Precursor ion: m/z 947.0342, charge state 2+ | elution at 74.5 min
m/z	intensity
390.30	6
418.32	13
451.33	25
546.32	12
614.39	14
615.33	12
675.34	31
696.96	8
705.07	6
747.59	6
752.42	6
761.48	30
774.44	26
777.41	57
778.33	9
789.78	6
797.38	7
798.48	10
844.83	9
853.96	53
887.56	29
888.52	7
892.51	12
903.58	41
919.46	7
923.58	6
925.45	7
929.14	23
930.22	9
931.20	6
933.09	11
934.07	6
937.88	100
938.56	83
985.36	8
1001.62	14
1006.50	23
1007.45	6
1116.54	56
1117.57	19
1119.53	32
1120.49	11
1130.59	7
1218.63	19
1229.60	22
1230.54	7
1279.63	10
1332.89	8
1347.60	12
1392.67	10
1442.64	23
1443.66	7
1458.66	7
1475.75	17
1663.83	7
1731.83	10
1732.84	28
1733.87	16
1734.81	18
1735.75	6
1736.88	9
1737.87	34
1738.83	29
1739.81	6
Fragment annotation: 390.30: a1 | 418.32: b1 | 451.33: y1 | 546.32: b2 | 614.39: y2 | 675.34: b3 | 774.44: b4 | 777.41: y3 | 778.33: y3 13C | 887.56: b5 | 888.52: b5 13C | 892.51: y4 | 937.88: p-H2O++ | 1001.62: b6 | 1006.50: y5 | 1007.45: y5 13C | 1116.54: b7 | 1117.57: b7 13C | 1119.53: y6 | 1120.49: y6 13C | 1218.63: y7 | 1279.63: b8 | 1347.60: y8 | 1442.64: b9 | 1443.66: b9 13C | 1458.66: y9-NH3 | 1475.75: y9
Likeliest peptide: [TMTpro]-LQEVLNDYYK[TMTpro] - secure, 99%
Modifications: a TMTpro tag on the N-terminus and a TMTpro tag on K10 | Intensity explained: 51% | Cleavages seen: 9 of 9 | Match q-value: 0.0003 | Organism: Homo sapiens | Precursor neutral mass: 1892.054 Da | Order not fixed by the main ion series: none

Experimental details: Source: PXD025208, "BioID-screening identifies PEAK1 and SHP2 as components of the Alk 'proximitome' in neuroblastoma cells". Sample species: Homo sapiens. Experimental condition: strain: neuroblastoma cell line expressing inducible ALK-BirA*; material: cells; extract: streptavidin pull-down of biotinylated proteins. Digestion enzyme: trypsin. Setup: Orbitrap Fusion Lumos, CID. Fragment m/z values are accurate only to about 0.5.